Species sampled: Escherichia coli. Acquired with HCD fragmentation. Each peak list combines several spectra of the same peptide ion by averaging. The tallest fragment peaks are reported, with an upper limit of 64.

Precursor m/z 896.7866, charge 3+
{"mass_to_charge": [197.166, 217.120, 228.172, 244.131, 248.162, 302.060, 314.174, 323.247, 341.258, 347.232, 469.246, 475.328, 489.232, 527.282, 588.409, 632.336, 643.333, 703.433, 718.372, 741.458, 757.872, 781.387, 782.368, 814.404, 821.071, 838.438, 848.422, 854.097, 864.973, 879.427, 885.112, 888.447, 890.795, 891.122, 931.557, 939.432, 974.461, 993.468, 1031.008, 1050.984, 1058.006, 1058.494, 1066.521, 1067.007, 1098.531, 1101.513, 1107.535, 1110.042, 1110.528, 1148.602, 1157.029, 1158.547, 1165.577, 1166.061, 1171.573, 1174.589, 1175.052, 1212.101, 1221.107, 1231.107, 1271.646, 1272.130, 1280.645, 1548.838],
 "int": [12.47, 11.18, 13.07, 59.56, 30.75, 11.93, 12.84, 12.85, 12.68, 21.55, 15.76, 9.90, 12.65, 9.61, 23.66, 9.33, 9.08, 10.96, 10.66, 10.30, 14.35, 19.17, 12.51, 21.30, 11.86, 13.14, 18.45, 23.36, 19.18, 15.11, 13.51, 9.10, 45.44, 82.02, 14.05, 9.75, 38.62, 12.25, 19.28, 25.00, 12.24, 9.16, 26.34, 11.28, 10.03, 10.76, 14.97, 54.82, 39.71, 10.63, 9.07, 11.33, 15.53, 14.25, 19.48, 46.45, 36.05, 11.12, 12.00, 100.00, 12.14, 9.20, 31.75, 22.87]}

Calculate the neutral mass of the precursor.
Evaluating 3 × (m/z − 1.00728) gives 2687.338 Da.

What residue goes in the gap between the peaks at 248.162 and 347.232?
The interval measures 99.070 and matches valine (V), residue mass 99.068.

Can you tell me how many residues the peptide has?
Peptide length = 25 residues.

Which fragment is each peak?
y2 +TK = 248.16 | y3 +V = 347.23 | y4 +K = 475.33 | y5 +L = 588.41 | y6 +D = 703.43 | y8 +ID = 931.56 | y18++ = 974.46 | y19++ +I = 1031.01 | y20++ +A = 1066.52 | y21++ +S = 1110.04 | y23++ +LE = 1231.11 | y23+++ = 821.07 | y24++ +V = 1280.65 | y24+++ = 854.10 | b2 +KV = 228.17 | b3 +L = 341.26 | b7 = 741.46 | b12++ = 632.34 | b14++ +ND[Cation:Na] = 757.87 | b17++ +GAD = 879.43 | b19++ +ID = 993.47 | b20++ +D = 1050.98 | b21++ +L = 1107.54 | b22++ +K = 1171.57 | b23++ +V = 1221.11 | b24++ +T = 1271.65 | y20-NH3++ = 1058.01 | y21-NH3++ = 1101.51 | y22-NH3++ = 1166.06 | y24-NH3++ = 1272.13 | b3-H2O = 323.25 | b21-H2O++ = 1098.53 | b23-H2O++ = 1212.10 | p-H2O+++ = 890.80 | p-NH3+++ = 891.12 | y20-NH3++ isotope = 1058.49 | y20++ isotope = 1067.01 | y21++ isotope = 1110.53

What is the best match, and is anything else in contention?
KVLESAIANAEHNDGADIDDLKVTK with a sodium ion in place of a proton (+21.982 Da); the site is not settled - very strong